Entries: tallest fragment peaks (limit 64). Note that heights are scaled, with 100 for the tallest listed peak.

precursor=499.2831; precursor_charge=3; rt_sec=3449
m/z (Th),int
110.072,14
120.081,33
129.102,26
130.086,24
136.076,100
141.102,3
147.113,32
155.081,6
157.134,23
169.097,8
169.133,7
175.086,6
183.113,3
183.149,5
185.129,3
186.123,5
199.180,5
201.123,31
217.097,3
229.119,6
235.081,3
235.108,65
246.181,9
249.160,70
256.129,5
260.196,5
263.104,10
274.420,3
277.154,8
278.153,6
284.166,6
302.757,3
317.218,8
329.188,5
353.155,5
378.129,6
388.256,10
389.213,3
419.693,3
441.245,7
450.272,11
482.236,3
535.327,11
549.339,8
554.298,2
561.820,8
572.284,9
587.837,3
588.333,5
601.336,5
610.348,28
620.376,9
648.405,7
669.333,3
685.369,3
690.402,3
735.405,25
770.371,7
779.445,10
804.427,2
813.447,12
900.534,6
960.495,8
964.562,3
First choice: YIPGTK[Carbamidomethyl]MIFAGLK
Probability: 90%
Modifications: carbamidomethylation on K6 | Formula: C71H114N16O17S | Mass error: +0.4 ppm | Bonds covered: 10 of 12 | Neutral mass: 1494.827 Da | Residues whose order the peaks leave open: Y1-I2, G4-T5
Peak assignments: imm. F (120.081) | y1-H2O (129.102) | y1-NH3 (130.086) | imm. Y (136.076) | y1 (147.113) | internal PG (155.081) | a2 (249.160) | internal PGT (256.129) | y2 (260.196) | b2 (277.154) | y3 (317.218) | y4 (388.256) | internal PGTK[Carbamidomethyl] (441.245) | y5 (535.327) | y10^2 (561.820) | internal PGTK[Carbamidomethyl]M (572.284) | y11-H2O^2 (601.336) | y11^2 (610.348) | y6 (648.405) | internal PGTK[Carbamidomethyl]MI (685.369) | y7 (779.445) | y8 (964.562)

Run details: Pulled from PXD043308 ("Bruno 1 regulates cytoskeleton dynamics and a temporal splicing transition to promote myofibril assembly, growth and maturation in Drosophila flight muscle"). organism=Drosophila melanogaster. Sample conditions: material: flight muscle. Protein cleavage by trypsin. Measured on Q Exactive HF (HCD).